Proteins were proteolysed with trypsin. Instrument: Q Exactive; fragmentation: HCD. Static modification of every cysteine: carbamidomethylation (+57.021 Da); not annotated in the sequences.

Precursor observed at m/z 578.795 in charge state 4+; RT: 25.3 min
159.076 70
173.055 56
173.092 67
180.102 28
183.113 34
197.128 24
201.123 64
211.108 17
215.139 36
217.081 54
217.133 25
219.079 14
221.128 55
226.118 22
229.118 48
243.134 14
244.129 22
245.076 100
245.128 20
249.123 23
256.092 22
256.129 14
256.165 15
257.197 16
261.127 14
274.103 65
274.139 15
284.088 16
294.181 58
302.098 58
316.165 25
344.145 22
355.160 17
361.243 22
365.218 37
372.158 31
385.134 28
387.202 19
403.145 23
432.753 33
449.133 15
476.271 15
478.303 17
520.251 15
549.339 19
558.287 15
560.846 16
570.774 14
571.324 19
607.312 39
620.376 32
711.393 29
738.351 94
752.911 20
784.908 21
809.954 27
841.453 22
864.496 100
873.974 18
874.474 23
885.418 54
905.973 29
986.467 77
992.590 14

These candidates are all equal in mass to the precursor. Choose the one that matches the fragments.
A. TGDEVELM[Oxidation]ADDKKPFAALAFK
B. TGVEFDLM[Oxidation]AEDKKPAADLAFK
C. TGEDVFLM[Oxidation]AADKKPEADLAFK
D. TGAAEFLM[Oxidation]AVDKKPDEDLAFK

Choice A (TGDEVELM[Oxidation]ADDKKPFAALAFK). Matches (b and y ions) = 17 for A, 5 for B, 7 for C and 5 for D.

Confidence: 99%
Identified fragments: 159.076: b2+, 183.113: y3++, 256.092: b3-H2O+, 256.165: internal AAL, 274.103: b3+, 284.088: internal GDE-H2O, 294.181: y2+, 302.098: internal GDE, 316.165: internal PFA, 344.145: internal DEV, 365.218: y3+, 385.134: b4-H2O+, 387.202: internal PFAA, 403.145: b4+, 432.753: y8++, 449.133: internal M[Oxidation]ADD, 478.303: y4+, 549.339: y5+, 560.846: y10++, 571.324: internal PFAALA, 620.376: y6+, 711.393: y13++, 752.911: y14-CH4SO++, 784.908: y14++, 841.453: y15++, 864.496: y8+, 873.974: y16-CH4SO++, 874.474: y16-CH4SO++ isotope, 905.973: y16++, 992.590: y9+